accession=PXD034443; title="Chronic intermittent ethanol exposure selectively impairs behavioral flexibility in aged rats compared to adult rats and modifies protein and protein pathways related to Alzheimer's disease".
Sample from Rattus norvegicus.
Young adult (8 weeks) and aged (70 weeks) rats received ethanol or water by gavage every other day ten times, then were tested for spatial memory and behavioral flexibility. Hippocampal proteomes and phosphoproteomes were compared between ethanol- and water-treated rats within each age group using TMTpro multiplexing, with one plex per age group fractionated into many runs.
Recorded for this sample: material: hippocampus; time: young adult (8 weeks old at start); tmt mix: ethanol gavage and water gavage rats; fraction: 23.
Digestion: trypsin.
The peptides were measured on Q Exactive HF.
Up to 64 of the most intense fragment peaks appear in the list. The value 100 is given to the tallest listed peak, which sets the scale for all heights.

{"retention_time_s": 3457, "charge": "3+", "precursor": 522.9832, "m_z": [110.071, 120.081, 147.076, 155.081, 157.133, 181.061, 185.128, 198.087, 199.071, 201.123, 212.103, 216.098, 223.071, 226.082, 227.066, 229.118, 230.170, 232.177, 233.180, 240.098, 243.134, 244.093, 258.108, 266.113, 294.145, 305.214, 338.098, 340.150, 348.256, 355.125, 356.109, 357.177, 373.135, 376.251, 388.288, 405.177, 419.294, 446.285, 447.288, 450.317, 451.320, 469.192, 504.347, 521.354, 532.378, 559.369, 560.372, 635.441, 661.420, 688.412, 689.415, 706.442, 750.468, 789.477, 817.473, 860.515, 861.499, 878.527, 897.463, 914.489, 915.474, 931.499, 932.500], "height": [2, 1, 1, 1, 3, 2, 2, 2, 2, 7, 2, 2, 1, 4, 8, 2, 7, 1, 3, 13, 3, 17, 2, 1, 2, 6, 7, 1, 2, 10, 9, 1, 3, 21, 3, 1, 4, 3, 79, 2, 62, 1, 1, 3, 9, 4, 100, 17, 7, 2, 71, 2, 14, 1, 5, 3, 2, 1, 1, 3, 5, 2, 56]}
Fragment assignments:
y1: 451.320
y3: 635.441
y4: 750.468
y5: 878.527
b1: 376.251
b2: 447.288
b3: 560.372
b4: 689.415
b5: 817.473
b6: 932.500
y2-H2O: 504.347
y5-H2O: 860.515
y5-NH3: 861.499
b6-H2O: 914.489
b6-NH3: 915.474
a1: 348.256
a2: 419.294
a3: 532.378
a4: 661.420
a5: 789.477
AL-CO internal: 157.133
AL internal: 185.128
DL-CO internal: 201.123
QD-CO internal: 216.098
DL internal: 229.118
EQ-H2O internal: 240.098
LE internal: 243.134
QD internal: 244.093
EQ internal: 258.108
EQD-H2O internal: 355.125
QDL internal: 357.177
EQD internal: 373.135
whole tag: 305.214
Peptide: [+304.2071]-AALEQDLAK[+304.2071]
Confidence: confident, 99%
Also possible: none close
Calculated monoisotopic mass: 1565.9274 Da | Protein: Early endosome antigen 1 (Eea1, A0A8I6AIN6) | Residues: 1232-1240